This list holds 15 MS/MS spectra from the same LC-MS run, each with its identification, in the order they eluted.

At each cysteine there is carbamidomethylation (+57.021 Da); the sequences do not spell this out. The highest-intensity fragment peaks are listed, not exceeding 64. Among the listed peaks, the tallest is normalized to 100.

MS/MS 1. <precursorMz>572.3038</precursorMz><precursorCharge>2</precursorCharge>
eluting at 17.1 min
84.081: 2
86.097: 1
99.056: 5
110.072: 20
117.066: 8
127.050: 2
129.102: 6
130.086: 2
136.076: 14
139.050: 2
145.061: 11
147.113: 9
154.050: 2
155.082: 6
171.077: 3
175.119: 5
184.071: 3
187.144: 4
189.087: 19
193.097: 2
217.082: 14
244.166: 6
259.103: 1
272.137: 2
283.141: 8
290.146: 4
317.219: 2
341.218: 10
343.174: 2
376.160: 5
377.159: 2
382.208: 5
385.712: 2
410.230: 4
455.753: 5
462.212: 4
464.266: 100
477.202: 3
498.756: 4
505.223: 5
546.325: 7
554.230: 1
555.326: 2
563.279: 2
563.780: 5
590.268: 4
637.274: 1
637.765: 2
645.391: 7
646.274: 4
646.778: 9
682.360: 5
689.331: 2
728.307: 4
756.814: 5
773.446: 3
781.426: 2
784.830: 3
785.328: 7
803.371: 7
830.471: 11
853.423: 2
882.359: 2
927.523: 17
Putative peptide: SEPGQVTQAVK (confidence 0.99)
From protein: NADP-dependent oxidoreductase domain-containing protein (PSYICH_LOCUS6027, A0A9P0CJZ4); Order taken from the database: S1-E2, T7-Q8, A9-V10
Peak assignments: y9++ = 464.266 | a2 = 189.087 | y9 = 927.523 | b2 = 217.082 | y8 = 830.471 | y1 = 147.113 | int(PGQ) = 283.141 | y6 = 645.391 | y5 = 546.325 | y1-H2O = 129.102 | int(PG) = 155.082 | y9-NH3++ = 455.753 | int(PGQV) = 382.208 | y7 = 773.446 | y1-NH3 = 130.086 | immonium K-NH3 = 84.081 | y3 = 317.219

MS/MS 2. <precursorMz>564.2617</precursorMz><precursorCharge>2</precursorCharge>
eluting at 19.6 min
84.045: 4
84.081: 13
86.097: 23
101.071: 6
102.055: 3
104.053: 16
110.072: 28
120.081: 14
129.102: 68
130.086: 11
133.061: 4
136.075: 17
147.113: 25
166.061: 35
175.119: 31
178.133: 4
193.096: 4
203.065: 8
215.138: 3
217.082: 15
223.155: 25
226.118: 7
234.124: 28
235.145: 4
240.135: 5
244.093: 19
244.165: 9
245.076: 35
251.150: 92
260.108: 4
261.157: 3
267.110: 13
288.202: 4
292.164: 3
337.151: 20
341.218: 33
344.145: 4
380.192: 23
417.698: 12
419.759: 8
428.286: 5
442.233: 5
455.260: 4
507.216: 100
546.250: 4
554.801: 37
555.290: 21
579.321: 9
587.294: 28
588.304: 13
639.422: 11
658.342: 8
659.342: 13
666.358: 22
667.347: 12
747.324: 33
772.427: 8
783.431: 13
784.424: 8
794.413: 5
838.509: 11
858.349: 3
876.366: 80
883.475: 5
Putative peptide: SDMQSAAYVR (confidence 0.90)
From protein: Indole-3-acetaldehyde oxidase (PSYICH_LOCUS9388, A0A9P0D117); Order taken from the database: S1-D2, A6-V9
Peak assignments: y1 = 175.119 | y6 = 666.358 | immonium Y = 136.075 | immonium M = 104.053 | y5 = 579.321 | b2 = 203.065 | immonium Q = 101.071 | y7 = 794.413 | immonium Q-NH3 = 84.045

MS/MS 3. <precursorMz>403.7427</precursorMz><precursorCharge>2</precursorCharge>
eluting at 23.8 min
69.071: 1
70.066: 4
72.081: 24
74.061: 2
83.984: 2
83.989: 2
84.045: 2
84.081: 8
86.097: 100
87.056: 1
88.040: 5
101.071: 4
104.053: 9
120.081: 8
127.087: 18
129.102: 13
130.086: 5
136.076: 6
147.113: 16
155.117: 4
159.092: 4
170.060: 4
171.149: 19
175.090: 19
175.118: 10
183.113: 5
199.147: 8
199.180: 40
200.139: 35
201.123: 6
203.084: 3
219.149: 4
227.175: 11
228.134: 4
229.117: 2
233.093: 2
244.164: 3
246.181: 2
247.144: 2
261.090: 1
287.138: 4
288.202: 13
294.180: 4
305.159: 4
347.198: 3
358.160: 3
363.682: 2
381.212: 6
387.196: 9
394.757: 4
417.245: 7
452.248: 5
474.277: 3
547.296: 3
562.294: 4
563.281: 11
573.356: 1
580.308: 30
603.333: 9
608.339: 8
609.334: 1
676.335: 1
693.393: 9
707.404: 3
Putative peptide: ILQASFK (confidence 0.99)
From protein: Microtubule-associated protein RP/EB family member 1 (PSYICH_LOCUS1335, A0A9P0CHY6); Order taken from the database: none
Peak assignments: immonium L/I = 86.097 | a2 = 199.180 | y5 = 580.308 | y1 = 147.113 | y1-H2O = 129.102 | y5-NH3 = 563.281 | b2 = 227.175 | y6 = 693.393 | immonium F = 120.081 | immonium K-NH3 = 84.081 | y3 = 381.212 | y4 = 452.248 | y1-NH3 = 130.086 | immonium Q = 101.071 | y2 = 294.180 | y5-H2O = 562.294 | y6++ = 347.198 | immonium Q-NH3 = 84.045

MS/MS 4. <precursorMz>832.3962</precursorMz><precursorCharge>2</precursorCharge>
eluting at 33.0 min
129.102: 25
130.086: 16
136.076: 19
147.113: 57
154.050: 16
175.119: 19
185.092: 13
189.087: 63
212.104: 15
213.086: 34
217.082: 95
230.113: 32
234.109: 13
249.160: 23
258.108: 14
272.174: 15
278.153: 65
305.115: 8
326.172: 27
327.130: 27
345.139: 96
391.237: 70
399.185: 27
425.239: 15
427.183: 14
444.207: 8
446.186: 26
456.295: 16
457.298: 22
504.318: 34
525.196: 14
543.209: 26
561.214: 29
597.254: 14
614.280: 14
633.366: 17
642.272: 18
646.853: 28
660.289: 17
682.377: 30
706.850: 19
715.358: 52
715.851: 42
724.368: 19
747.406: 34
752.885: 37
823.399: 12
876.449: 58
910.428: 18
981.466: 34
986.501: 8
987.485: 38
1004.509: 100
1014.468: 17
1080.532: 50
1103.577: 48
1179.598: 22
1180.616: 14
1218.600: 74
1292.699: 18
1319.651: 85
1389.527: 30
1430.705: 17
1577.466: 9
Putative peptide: SEQTDVQENEILMK (confidence 0.99)
From protein: Vitellogenin (PSYICH_LOCUS4159, A0A9P0GA57); Order taken from the database: S1-E2
Peak assignments: y8 = 1004.509 | b3 = 345.139 | b2 = 217.082 | y11 = 1319.651 | y10 = 1218.600 | y3 = 391.237 | y2 = 278.153 | a2 = 189.087 | y7 = 876.449 | y1 = 147.113 | y12-H2O++ = 715.358 | y9 = 1103.577 | y12-NH3++ = 715.851 | y8-NH3 = 987.485 | y4 = 504.318 | y6 = 747.406 | int(QT) = 230.113 | b5 = 561.214 | b3-H2O = 327.130 | b4 = 446.186 | b5-H2O = 543.209 | y1-H2O = 129.102 | b6-H2O = 642.272 | b6 = 660.289 | y5 = 633.366 | y1-NH3 = 130.086 | int(QT-H2O) = 212.104 | int(EQ) = 258.108 | y8-H2O = 986.501 | int(QTDV) = 444.207

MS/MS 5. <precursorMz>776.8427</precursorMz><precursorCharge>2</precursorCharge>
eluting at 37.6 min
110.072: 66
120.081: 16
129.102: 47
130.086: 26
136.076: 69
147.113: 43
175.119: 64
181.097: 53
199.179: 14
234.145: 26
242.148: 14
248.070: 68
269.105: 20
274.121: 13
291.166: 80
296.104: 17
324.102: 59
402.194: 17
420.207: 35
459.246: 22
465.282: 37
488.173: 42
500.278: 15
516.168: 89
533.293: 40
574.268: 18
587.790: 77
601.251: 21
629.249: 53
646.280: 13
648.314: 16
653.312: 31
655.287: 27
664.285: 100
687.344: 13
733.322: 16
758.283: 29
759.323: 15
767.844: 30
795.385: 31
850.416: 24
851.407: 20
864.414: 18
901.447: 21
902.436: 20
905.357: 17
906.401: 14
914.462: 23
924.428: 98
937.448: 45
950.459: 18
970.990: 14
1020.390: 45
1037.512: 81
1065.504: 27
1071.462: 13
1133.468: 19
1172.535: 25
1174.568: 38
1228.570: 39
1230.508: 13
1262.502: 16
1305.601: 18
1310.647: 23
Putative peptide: SCMHIEFDIEGSK (confidence 0.99)
From protein: NADPH--cytochrome P450 reductase (PSYICH_LOCUS1634, A0A9P0CGC0); Order taken from the database: none
Peak assignments: y8 = 924.428 | b4 = 516.168 | y9 = 1037.512 | y3 = 291.166 | y10++ = 587.790 | b2 = 248.070 | immonium H = 110.072 | b5 = 629.249 | y1-H2O = 129.102 | b8 = 1020.390 | y1 = 147.113 | a4 = 488.173 | y5 = 533.293 | y10 = 1174.568 | y4 = 420.207 | y11++ = 653.312 | y7 = 795.385 | precursor-H2O++ = 767.844 | b6 = 758.283 | y1-NH3 = 130.086 | y2 = 234.145 | int(MH) = 269.105 | b9 = 1133.468 | y11 = 1305.601 | y4-H2O = 402.194 | b7 = 905.357 | immonium F = 120.081 | b10 = 1262.502 | y12++ = 733.322 | y6 = 648.314

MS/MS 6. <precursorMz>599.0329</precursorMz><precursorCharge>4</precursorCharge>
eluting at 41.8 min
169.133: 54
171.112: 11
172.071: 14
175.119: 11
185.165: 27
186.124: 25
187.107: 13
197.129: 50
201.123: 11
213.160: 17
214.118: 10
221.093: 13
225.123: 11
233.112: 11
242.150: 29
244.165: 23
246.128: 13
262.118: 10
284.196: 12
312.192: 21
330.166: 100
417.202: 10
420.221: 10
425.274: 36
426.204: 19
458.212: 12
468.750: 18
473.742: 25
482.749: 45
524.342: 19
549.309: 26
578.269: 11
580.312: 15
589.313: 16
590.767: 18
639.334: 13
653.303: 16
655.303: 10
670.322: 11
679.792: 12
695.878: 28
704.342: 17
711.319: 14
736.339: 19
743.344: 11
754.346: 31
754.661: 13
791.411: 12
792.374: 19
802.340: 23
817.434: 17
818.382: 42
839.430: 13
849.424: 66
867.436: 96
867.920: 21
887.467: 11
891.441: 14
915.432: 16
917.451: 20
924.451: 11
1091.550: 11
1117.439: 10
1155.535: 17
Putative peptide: NGDVCISILHEPGDDKFGYEK (confidence 0.90)
From protein: E2 ubiquitin-conjugating enzyme (PSYICH_LOCUS8552, A0A9P0GG10); Order taken from the database: N1-G2, D3-I6, S7-L9, H10-E11, P12-D14, D15-K21
Peak assignments: b14++ = 754.346 | y15++ = 867.920 | y10 = 1155.535 | y12++ = 711.319 | b2 = 172.071 | y10++ = 578.269

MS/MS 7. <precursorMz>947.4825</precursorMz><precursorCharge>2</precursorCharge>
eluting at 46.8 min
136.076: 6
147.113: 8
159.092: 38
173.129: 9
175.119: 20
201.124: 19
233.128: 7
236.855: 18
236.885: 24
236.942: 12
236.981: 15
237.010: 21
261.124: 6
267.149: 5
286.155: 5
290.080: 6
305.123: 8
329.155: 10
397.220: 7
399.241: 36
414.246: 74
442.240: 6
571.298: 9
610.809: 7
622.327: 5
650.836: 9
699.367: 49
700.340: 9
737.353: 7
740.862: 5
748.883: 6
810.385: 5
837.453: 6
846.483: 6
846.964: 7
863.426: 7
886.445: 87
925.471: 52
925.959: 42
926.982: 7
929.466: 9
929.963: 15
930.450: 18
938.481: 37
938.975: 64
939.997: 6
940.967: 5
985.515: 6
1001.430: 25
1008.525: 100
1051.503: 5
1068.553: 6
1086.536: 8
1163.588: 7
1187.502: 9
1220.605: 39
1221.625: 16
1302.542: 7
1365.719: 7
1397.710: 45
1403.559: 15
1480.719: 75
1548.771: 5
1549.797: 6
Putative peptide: VTGRPYPDVTWYINGR (confidence 0.99)
From protein: Titin (PSYICH_LOCUS13344, A0A9P0D1M7); Order taken from the database: V1-T2, G3-R4, P5-Y6, P7-D8, T10-W11, Y12-I13, N14-G15
Peak assignments: y8 = 1008.525 | b8 = 886.445 | y12 = 1480.719 | b4 = 414.246 | precursor-NH3++ = 938.975 | y10 = 1220.605 | immonium W = 159.092 | precursor-H2O++ = 938.481 | y1 = 175.119 | b2 = 201.124 | y3-NH3 = 329.155 | a2 = 173.129 | int(PY-CO) = 233.128 | y10++ = 610.809 | b4-NH3 = 397.220 | b9 = 985.515 | int(PY) = 261.124 | immonium Y = 136.076 | b10-H2O = 1068.553 | y4-NH3 = 442.240 | b13 = 1548.771 | y12++ = 740.862 | y5 = 622.327
Likely co-fragmented peptide: SISGFTDWGEDEPNNAR, 2+, precursor 947.91. Ions: y5 = 571.298 | y6 = 700.340 | y9 = 1001.430 | y10 = 1187.502 | y11 = 1302.542

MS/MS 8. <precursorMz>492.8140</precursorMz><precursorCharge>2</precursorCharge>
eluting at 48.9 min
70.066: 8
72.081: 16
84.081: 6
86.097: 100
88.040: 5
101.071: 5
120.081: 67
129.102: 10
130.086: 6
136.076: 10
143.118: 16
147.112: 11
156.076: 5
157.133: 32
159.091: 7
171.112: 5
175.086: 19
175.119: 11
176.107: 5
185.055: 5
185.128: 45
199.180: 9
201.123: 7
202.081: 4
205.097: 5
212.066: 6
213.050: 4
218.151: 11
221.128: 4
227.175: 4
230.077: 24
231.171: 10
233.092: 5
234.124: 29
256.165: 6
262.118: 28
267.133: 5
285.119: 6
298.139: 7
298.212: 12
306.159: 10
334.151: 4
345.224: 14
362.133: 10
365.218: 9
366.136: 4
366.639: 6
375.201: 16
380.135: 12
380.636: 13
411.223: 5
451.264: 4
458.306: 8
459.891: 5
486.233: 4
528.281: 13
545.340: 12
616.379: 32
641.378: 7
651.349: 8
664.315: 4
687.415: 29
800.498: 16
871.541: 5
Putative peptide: LALAASLGLR (confidence 0.99)
From protein: GHMP kinase N-terminal domain-containing protein (PSYICH_LOCUS8220, A0A9P0CZL2); Order taken from the database: G8-L9
Peak assignments: immonium L/I = 86.097 | b2 = 185.128 | a2 = 157.133 | y6 = 616.379 | y7 = 687.415 | y8 = 800.498 | y3 = 345.224 | b3 = 298.212 | y5 = 545.340 | y1 = 175.119 | y4 = 458.306 | int(ALA) = 256.165 | y9 = 871.541

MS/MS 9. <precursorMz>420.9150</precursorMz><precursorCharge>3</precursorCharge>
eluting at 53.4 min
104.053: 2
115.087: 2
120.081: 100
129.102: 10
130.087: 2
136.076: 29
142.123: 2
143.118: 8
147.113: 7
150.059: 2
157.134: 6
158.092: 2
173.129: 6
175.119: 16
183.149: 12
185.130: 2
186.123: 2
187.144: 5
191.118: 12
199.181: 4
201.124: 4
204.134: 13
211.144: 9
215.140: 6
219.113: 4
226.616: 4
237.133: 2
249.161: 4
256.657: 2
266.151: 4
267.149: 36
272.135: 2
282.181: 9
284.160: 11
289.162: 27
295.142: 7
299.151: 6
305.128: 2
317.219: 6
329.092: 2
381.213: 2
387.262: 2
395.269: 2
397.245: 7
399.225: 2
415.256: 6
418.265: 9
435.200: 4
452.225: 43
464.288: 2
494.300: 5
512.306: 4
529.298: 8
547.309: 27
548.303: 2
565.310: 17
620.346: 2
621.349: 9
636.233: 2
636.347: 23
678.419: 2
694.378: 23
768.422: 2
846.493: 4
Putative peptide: ITSIPIALYGGR (confidence 0.99)
From protein: Isopropylmalate dehydrogenase-like domain-containing protein (PSYICH_LOCUS4458, A0A9P0CR28); Order taken from the database: I1-T2, S3-I4
Peak assignments: y4 = 452.225 | immonium Y = 136.076 | y3 = 289.162 | y6 = 636.347 | y5 = 565.310 | y1 = 175.119 | b3-H2O = 284.160 | int(PIA) = 282.181 | b4-H2O = 397.245 | b4 = 415.256 | b2 = 215.140 | b5-H2O = 494.300 | a2 = 187.144 | y4++ = 226.616 | y4-NH3 = 435.200 | b5 = 512.306 | b7-H2O = 678.419 | y1-NH3 = 158.092 | y3-NH3 = 272.135 | int(TSIP) = 399.225 | a4 = 387.262 | int(IPIA) = 395.269

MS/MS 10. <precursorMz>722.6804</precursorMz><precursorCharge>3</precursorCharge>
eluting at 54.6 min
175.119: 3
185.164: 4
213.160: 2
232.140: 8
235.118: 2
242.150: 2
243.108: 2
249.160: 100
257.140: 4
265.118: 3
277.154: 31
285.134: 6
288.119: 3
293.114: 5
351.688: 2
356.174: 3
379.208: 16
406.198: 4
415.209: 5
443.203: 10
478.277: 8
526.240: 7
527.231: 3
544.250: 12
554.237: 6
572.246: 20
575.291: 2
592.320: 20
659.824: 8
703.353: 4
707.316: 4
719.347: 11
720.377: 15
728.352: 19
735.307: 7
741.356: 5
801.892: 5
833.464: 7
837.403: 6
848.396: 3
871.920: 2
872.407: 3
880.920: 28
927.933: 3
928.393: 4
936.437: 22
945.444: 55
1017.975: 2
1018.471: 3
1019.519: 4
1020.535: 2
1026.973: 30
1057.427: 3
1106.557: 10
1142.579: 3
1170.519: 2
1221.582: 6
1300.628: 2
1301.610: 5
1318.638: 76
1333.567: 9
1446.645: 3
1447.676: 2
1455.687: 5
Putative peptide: LYESAFHPDSGELQNVFGR (confidence 0.99)
From protein: Sidoreflexin (PSYICH_LOCUS7714, A0A9P0CYQ5); Order taken from the database: G11-E12
Peak assignments: a2 = 249.160 | y12 = 1318.638 | b8 = 945.444 | b2 = 277.154 | y18++ = 1026.973 | y16++ = 880.920 | y17-H2O++ = 936.437 | y5 = 592.320 | y13++ = 728.352 | y3 = 379.208 | y6 = 720.377 | y13-H2O++ = 719.347 | y10 = 1106.557 | int(SAFH) = 443.203 | b12 = 1333.567 | y12++ = 659.824 | y2 = 232.140 | y4 = 478.277 | y7 = 833.464 | int(FH) = 285.134 | y11 = 1221.582 | y15++ = 837.403 | y14++ = 801.892 | int(YE) = 293.114 | y13 = 1455.687 | y12-NH3 = 1301.610 | b3 = 406.198 | y6-NH3 = 703.353 | int(FH-CO) = 257.140 | y9 = 1019.519 | y1 = 175.119 | y18-H2O++ 13C = 1018.471 | int(ESA) = 288.119 | int(AFH) = 356.174 | int(YE-CO) = 265.118 | b7 = 848.396 | y16-NH3++ = 872.407 | b13 = 1446.645 | int(HP) = 235.118 | y5-NH3 = 575.291 | y12-H2O = 1300.628 | int(LQ) = 242.150 | y16-H2O++ = 871.920 | int(QN) = 243.108 | y18-H2O++ = 1017.975

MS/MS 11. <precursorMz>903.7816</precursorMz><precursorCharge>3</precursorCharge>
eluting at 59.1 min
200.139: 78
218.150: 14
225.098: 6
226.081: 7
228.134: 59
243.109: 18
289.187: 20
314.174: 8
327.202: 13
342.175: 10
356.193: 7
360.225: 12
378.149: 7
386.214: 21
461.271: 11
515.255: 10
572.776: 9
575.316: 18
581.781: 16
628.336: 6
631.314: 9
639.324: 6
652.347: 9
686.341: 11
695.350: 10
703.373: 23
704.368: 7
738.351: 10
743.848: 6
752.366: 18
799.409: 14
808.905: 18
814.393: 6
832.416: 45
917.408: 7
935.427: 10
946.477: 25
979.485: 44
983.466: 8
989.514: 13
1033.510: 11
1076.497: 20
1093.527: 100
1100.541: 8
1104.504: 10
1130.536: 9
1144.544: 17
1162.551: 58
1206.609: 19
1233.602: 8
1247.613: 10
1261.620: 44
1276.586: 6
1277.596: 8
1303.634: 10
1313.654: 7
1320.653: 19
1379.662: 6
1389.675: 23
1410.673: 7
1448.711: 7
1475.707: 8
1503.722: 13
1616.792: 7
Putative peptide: NIVTSHFFSEVQNINFEQNTAAAK (confidence 0.99)
From protein: Serpin domain-containing protein (PSYICH_LOCUS9422, A0A9P0D215); Order taken from the database: N1-I2, T4-H6, A23-K24
Peak assignments: y10 = 1093.527 | a2 = 200.139 | b2 = 228.134 | b10 = 1162.551 | y8 = 832.416 | b11 = 1261.620 | y9 = 979.485 | b8 = 946.477 | y7 = 703.373 | b12 = 1389.675 | y10-NH3 = 1076.497 | y3 = 289.187 | y11 = 1206.609 | y12 = 1320.653 | b14++ = 808.905 | b13++ = 752.366 | int(QN) = 243.109 | y6 = 575.316 | b10-H2O = 1144.544 | b10++ = 581.781 | b7 = 799.409 | y2 = 218.150 | b13 = 1503.722 | b3 = 327.202 | y4 = 360.225 | y7-NH3 = 686.341 | y5 = 461.271 | b9 = 1033.510 | b12++ = 695.350 | int(VQN) = 342.175 | y12-NH3 = 1303.634 | b11++ = 631.314 | b10-H2O++ = 572.776 | b6 = 652.347 | y13 = 1448.711 | int(QNI) = 356.193 | b13-NH3++ = 743.848 | int(SH) = 225.098

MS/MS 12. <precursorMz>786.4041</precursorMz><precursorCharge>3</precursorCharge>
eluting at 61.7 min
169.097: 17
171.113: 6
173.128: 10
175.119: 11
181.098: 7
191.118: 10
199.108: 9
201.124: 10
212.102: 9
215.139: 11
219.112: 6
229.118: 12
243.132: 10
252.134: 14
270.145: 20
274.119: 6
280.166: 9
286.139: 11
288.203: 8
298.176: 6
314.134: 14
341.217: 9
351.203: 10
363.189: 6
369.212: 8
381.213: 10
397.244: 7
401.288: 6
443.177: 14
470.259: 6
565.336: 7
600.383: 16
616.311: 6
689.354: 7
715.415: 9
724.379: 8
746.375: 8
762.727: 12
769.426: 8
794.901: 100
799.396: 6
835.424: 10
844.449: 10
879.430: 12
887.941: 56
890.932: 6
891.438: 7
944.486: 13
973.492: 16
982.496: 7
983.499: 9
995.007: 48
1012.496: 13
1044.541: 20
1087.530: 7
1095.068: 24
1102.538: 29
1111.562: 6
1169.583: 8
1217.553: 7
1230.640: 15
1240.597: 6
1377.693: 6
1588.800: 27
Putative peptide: APTVTLWPNFKEEEDAQILR (confidence 0.90)
From protein: Annexin (PSYICH_LOCUS1596, A0A9P0CGE6); Order taken from the database: A16-Q17
Peak assignments: y13++ = 794.901 | y14++ = 887.941 | y16++ = 995.007 | y9 = 1102.538 | y13 = 1588.800 | y18++ = 1095.068 | b3 = 270.145 | y17++ = 1044.541 | b2 = 169.097 | y5 = 600.383 | y8 = 973.492 | y10 = 1230.640 | b3-H2O = 252.134 | y15++ = 944.486 | b15++ = 879.430 | y19+++ = 762.727 | y1 = 175.119 | int(TL) = 215.139 | int(TV-CO) = 173.128 | int(TV) = 201.124 | b4-H2O = 351.203 | y7 = 844.449 | int(PT) = 199.108 | y6 = 715.415 | int(PN) = 212.102 | int(PTV-H2O) = 280.166 | a4 = 341.217 | y12++ = 746.375 | b4 = 369.212 | b7 = 769.426 | y2 = 288.203 | int(PT-H2O) = 181.098 | y11++ = 689.354 | b6-H2O = 565.336 | b5 = 470.259 | int(PTV) = 298.176 | y3 = 401.288 | y11 = 1377.693 | int(PNFKE) = 616.311 | int(PT-CO) = 171.113

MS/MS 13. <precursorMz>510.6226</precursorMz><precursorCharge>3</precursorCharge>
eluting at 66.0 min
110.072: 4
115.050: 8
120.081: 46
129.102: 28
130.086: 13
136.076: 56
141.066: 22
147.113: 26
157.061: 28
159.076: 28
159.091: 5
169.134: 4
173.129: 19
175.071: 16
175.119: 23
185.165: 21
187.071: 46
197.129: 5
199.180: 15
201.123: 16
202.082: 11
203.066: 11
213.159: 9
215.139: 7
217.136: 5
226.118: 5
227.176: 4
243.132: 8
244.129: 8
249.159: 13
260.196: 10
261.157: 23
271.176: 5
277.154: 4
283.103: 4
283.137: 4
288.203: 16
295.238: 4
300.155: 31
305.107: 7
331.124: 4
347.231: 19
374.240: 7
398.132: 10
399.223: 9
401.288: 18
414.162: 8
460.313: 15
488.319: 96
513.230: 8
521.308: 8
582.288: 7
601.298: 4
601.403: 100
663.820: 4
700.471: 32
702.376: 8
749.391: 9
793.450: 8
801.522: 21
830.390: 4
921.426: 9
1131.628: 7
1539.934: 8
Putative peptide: GELVSNETVLSILR (confidence 0.99)
From protein: Adenylate kinase (PSYICH_LOCUS9274, A0A9P0GFB1); Order taken from the database: G1-E2, S5-E7
Peak assignments: y5 = 601.403 | y4 = 488.319 | b2 = 187.071 | y6 = 700.471 | b3 = 300.155 | a2 = 159.076 | y1 = 175.119 | int(LV-CO) = 185.165 | y7 = 801.522 | int(TV-CO) = 173.129 | y3 = 401.288 | int(TV) = 201.123 | y2 = 288.203 | int(IL-CO) = 199.180 | int(SN) = 202.082 | int(LV) = 213.159 | b4 = 399.223 | int(EL) = 243.132 | y10 = 1131.628 | b6-H2O = 582.288 | int(EL-CO) = 215.139 | y2-NH3 = 271.176 | int(SNE) = 331.124 | int(IL) = 227.176 | b8 = 830.390

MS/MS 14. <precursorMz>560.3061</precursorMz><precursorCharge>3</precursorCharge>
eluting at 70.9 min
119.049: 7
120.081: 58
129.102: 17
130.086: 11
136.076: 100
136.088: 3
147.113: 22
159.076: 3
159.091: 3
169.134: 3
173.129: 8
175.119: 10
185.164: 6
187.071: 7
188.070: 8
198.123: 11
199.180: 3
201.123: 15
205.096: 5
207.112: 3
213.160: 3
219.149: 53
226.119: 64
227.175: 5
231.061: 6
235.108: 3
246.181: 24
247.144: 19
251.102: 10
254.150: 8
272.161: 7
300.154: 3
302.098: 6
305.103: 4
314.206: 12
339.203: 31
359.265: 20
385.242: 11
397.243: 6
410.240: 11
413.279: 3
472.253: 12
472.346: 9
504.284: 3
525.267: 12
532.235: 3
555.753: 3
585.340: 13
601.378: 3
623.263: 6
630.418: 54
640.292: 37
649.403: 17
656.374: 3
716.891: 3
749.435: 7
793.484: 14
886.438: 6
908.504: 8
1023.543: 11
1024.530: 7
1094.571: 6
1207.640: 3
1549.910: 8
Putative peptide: VFPQLADDYASIIVK (confidence 0.99)
From protein: non-specific serine/threonine protein kinase (PSYICH_LOCUS4557, A0A9P0CR31); Order taken from the database: V1-F2, P3-Q4, A10-S11
Peak assignments: immonium Y = 136.076 | int(PQ) = 226.119 | immonium F = 120.081 | y6 = 630.418 | a2 = 219.149 | int(PQLADD) = 640.292 | int(PQL) = 339.203 | y2 = 246.181 | y1 = 147.113 | y3 = 359.265 | b2 = 247.144 | y1-H2O = 129.102 | int(SI) = 201.123 | y7 = 793.484 | b5 = 585.340 | b4 = 472.253 | int(SII) = 314.206 | int(PQLAD) = 525.267 | y9 = 1023.543 | int(PQLA) = 410.240 | y1-NH3 = 130.086 | int(ASII) = 385.242 | int(PQ-CO) = 198.123 | y4 = 472.346 | int(ASI-H2O) = 254.150 | y8 = 908.504 | int(SI-CO) = 173.129 | int(AD) = 187.071 | int(ASI) = 272.161 | y10 = 1094.571 | int(IV-CO) = 185.164 | y7++ = 397.243 | b8 = 886.438 | int(DD) = 231.061 | int(ADD) = 302.098 | int(II) = 227.175 | y13++ = 716.891 | int(AS) = 159.076 | b6 = 656.374 | y11 = 1207.640 | int(YA) = 235.108 | int(II-CO) = 199.180 | int(YA-CO) = 207.112 | int(IV) = 213.160 | int(LAD) = 300.154

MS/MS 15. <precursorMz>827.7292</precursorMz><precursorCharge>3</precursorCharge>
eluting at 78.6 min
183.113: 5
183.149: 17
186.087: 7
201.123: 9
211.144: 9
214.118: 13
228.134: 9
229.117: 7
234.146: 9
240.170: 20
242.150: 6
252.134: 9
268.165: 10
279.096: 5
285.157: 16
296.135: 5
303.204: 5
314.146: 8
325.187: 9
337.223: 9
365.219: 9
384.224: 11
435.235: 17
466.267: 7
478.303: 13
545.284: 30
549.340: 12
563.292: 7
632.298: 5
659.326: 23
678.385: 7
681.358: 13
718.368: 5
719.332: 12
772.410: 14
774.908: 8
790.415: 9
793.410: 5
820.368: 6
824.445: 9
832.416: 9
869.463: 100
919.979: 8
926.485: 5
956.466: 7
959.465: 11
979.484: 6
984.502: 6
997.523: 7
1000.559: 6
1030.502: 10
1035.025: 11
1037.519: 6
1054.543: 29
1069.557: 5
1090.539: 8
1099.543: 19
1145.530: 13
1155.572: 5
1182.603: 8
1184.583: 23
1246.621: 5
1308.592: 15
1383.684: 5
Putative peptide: AAAAVGQSGLM(+15.99)SLYDAMFSQYGVK (confidence 0.90)
From protein: Uncharacterized protein (PSYICH_LOCUS665, A0A9P0CKB1); Order taken from the database: G6-L13, M17-F18, S19-Q20, G22-K24
Peak assignments: b4 = 285.157 | y11 = 1308.592 | y6 = 681.358 | y10 = 1145.530 | b3 = 214.118 | b5 = 384.224 | y8 = 959.465 | y9 = 1030.502 | y4 = 466.267 | y3 = 303.204
Likely co-fragmented peptide: GPPILAEDYLDIQGQPINPWSR, 3+, precursor 827.09. Ions: b3 = 252.134 | b4 = 365.219 | b5 = 478.303 | y4 = 545.284 | b6 = 549.340 | y5 = 659.326 | b7 = 678.385 | y6 = 772.410 | b8 = 793.410 | y7 = 869.463 | b9 = 956.466 | y8 = 997.523 | y9 = 1054.543 | b10 = 1069.557 | y10 = 1182.603 | b11 = 1184.583

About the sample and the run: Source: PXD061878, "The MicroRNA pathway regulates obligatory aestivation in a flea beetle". organism=Psylliodes chrysocephalus. The sample: material: whole body, adult females (pool of 4). Proteins were digested with trypsin. Spectra from Q Exactive, fragmentation method HCD.